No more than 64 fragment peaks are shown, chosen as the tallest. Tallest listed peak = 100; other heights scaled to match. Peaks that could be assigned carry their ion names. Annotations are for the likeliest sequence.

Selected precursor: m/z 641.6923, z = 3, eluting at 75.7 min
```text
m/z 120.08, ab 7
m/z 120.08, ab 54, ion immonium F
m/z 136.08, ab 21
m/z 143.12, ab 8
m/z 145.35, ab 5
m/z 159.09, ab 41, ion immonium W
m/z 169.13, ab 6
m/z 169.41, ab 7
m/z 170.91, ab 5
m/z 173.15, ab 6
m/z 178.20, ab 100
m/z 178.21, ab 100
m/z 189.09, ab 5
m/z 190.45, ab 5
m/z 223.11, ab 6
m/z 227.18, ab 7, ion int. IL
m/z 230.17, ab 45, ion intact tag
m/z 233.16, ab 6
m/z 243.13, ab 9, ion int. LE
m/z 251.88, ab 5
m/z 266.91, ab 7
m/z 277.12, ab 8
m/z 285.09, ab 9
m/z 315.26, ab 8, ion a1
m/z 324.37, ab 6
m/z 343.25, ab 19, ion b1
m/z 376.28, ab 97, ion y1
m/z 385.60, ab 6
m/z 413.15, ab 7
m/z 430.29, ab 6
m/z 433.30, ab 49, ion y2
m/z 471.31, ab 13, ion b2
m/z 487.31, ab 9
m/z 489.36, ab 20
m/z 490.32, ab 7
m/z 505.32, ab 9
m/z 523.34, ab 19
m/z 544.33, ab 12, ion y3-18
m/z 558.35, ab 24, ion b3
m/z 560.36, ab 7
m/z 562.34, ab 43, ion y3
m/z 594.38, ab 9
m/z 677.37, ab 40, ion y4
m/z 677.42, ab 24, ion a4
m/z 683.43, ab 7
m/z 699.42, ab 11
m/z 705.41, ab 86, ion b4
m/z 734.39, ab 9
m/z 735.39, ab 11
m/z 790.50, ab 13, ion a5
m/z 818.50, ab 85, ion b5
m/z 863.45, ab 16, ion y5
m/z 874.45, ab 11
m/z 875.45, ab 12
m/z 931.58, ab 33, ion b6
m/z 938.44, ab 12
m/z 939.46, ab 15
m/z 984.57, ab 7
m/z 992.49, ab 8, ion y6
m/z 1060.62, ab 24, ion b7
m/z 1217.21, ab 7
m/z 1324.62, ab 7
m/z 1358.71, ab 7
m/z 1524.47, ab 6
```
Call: (+229.16)-IQSFILEWDEGK(+229.16)
Confidence: 99%
Could also be: nothing close
Mods: a TMT 6/10/11-plex tag on the N-terminus and a TMT 6/10/11-plex tag on K12
Chemical formula: C84[13C]8H141N17[15N]2O25
Error: -0.2 ppm
Share of listed intensity explained: 58%
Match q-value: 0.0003
Source protein: Fibronectin type-III domain-containing protein 3A (Fndc3a, Q8BX90)
Protein positions: 401-412
Measured neutral mass: 1922.055 Da
Order taken from the database: none

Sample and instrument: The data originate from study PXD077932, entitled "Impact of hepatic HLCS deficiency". This one is from Mus musculus. Recorded for this sample: run type: fraction series; material: liver; genotype: Hlcs floxed; time: 24 h fasted; tmt mix: eGFP-injected control and iCre-injected Hlcs liver knockout; fraction: 10. Protein cleavage by trypsin. Mass spectrometer Orbitrap Fusion Lumos, fragmentation HCD.